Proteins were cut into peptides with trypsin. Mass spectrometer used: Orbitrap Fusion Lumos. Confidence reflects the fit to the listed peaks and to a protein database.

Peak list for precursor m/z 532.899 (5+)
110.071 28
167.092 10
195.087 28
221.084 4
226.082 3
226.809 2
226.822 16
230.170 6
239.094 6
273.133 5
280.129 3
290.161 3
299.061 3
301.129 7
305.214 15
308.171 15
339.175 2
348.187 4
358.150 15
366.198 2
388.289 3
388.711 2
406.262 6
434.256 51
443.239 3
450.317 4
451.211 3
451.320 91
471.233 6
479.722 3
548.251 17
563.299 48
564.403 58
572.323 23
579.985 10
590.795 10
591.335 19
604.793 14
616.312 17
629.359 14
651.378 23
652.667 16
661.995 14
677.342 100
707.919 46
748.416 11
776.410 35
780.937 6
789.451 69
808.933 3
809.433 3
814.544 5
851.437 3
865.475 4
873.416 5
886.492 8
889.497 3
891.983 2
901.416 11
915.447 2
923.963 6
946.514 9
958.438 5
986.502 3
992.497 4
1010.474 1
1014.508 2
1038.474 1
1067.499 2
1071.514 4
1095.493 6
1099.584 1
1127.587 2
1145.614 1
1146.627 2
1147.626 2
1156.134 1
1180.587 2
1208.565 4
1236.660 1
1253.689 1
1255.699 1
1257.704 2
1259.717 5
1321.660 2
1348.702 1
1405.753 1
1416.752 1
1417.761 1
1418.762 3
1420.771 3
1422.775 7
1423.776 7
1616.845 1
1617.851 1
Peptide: [+304.2071]-EENVIGHYITDRDHIIK[+304.2071], firm, 99%
Mods: a TMTpro tag on the N-terminus and a TMTpro tag on K17
Formula: C106[13C]14H192N28[15N]4O35
Matched intensity: 75%
Bonds covered: 13 of 16
Observed mass: 2659.459 Da
Residues whose order the peaks leave open: T10-D13
Fragment assignments:
110.07	H immonium
167.09	int(GH-CO)
195.09	int(GH)
273.13	int(HY-CO)
301.13	int(HY)
305.21	cleaved tag
308.17	int(IGH)
358.15	int(GHY)
406.26	a1
434.26	b1
451.32	y1
471.23	int(IGHY)
563.30	b2
564.40	y2
572.32	y11+++
591.34	y12+++
616.31	b13+++
651.38	y8++
662.00	b14+++
677.34	b3
707.92	y9++
748.42	a4
776.41	b4
780.94	y10-NH3++
789.45	y10++
814.54	y4
886.49	y12++
889.50	b5
915.45	b13-NH3++
923.96	b13++
946.51	b6
992.50	b14++